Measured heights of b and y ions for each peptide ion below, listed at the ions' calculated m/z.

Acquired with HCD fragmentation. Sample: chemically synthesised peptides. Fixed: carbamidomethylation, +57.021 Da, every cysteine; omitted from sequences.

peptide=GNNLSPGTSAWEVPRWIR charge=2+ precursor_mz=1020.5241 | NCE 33
172.072 371 b2
175.119 999 y1
286.115 702 b3
288.203 90 y2
399.199 244 b4
474.282 213 y3
486.231 229 b5
583.283 35 b6
606.835 57 y9^2
650.352 141 y10^2
700.875 89 y11^2
727.436 345 y5
777.912 980 y13^2
821.428 378 y14^2
826.505 398 y6
828.385 143 b9
877.970 189 y15^2
899.422 26 b10
934.992 97 y16^2
955.547 91 y7
1085.501 31 b11
1141.626 81 y8
1212.664 60 y9
1214.544 30 b12
1299.696 67 y10
1313.612 38 b13
1400.743 45 y11
1457.765 48 y12
1554.818 374 y13
1566.766 55 b15
1641.850 135 y14
1752.845 33 b16
1865.929 71 b17

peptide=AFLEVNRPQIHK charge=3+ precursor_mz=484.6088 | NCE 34
147.113 180 y1
219.113 447 b2
284.172 291 y2
332.197 38 b3
397.256 45 y3
446.759 84 y7^2
461.239 11 b4
496.293 378 y8^2
560.815 667 y9^2
617.357 999 y10^2
622.367 101 y5
690.891 113 y11^2
778.468 23 y6
892.511 71 y7
991.580 102 y8
1120.622 35 y9

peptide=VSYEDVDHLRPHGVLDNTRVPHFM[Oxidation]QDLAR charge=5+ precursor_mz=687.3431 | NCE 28
175.119 424 y1
187.108 999 b2
246.156 64 y2
350.171 81 b3
359.240 452 y3
375.184 61 y6^2
448.718 311 y7^2
474.267 102 y4
479.214 79 b4
534.272 207 y13^3
565.774 61 y9^2
602.326 260 y5
607.794 85 b10^2
610.309 123 y15^3
615.308 49 y10^2
656.320 70 b11^2
662.339 155 y17^3
683.333 127 b18^3
708.025 73 y18^3
735.366 279 b19^3
740.376 391 y19^3
749.361 207 y6
753.360 145 b13^2
768.389 139 b20^3
792.410 409 y20^3
800.904 200 y13^2
802.894 69 b14^2
846.426 151 b22^3
858.418 155 y14^2
859.436 160 b15^2
875.791 410 y22^3
914.133 346 y23^3
914.960 124 y15^2
916.950 122 b16^2
944.461 57 b24^3
947.156 94 y24^3
964.494 316 y16^2
985.498 407 y25^3
993.005 104 y17^2
1028.512 271 y26^3
1061.534 77 y18^2
1110.061 64 y19^2
1130.541 63 y9

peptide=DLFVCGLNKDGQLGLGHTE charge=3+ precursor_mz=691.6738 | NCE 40
148.060 222 y1
229.118 999 b2
249.108 128 y2
376.187 414 b3
386.167 267 y3
443.188 239 y4
475.255 37 b4
556.273 100 y5
577.794 15 y11^2
613.294 283 y6
691.357 122 y13^2
719.868 35 y14^2
726.378 139 y7
799.883 52 y15^2
844.427 18 b16^2
849.417 27 y16^2
911.458 100 y9
1026.485 77 y10
1154.580 33 y11
1268.623 33 y12